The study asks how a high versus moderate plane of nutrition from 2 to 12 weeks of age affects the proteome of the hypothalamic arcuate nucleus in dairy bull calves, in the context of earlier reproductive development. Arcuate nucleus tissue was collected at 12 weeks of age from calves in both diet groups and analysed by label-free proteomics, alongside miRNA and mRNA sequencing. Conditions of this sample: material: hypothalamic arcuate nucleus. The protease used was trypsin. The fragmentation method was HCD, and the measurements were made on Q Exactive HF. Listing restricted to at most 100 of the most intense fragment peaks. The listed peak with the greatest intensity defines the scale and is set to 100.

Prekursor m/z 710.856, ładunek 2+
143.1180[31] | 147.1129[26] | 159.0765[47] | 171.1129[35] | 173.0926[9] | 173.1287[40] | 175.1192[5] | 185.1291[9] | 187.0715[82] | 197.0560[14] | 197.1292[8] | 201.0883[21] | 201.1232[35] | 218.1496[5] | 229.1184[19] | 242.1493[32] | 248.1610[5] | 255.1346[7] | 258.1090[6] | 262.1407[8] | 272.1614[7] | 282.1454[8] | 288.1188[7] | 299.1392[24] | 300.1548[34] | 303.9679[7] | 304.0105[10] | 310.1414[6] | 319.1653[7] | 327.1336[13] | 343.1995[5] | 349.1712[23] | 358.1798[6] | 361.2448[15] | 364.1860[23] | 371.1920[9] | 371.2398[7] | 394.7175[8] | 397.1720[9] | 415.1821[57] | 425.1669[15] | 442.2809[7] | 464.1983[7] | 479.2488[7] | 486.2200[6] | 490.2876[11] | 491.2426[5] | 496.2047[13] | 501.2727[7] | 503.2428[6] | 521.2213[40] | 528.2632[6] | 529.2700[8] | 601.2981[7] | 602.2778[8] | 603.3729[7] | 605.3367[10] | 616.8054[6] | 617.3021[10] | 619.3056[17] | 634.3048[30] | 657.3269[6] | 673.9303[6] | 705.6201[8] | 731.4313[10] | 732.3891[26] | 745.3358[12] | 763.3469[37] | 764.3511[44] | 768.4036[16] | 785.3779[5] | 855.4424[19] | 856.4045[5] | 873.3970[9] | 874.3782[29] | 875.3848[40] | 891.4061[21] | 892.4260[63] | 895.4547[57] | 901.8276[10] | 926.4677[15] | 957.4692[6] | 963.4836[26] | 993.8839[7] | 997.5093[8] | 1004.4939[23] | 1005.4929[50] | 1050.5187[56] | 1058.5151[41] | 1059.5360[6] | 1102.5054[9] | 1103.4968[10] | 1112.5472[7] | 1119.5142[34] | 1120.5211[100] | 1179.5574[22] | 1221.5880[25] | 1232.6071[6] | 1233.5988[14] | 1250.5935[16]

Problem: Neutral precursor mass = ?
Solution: From (m/z − 1.00728) × 2 we get 1419.697 Da.

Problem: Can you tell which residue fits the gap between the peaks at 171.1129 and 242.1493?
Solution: The residue matching the gap of 71.0364 is alanine (A), residue mass 71.0371.

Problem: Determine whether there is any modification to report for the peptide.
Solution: Yes. What should be reported: carbamidomethylation on C7 and deamidation on Q8.

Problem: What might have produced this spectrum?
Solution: GLAESAC(+57.02)Q(+0.98)LETLK
Match confidence: highly likely, 90%

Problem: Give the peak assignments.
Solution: 143.1180 a2, 147.1129 y1, 171.1129 b2, 242.1493 b3, 343.1995 a4, 361.2448 y3, 371.1920 b4, 490.2876 y4, 603.3729 y5, 963.4836 y8, 1050.5187 y9, 1179.5574 y10, 1250.5935 y11